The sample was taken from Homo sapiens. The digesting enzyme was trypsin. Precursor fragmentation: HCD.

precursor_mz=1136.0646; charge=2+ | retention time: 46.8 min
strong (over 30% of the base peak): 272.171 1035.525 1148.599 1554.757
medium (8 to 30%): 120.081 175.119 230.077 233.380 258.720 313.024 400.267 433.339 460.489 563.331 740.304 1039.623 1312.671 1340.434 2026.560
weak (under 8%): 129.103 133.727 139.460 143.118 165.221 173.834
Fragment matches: 175.119: y1; 272.171: y2; 400.267: y3; 563.331: y4; 1035.525: y8; 1148.599: y9; 143.118: a2; 230.077: internal ND; 120.081: immonium F
Proposed peptide: AVNDGLFNQYISQQEYKPR as its M+1 isotope
Confidence: 90%
Mods: none; Formula: C101H152N28O32; Taxon: Homo sapiens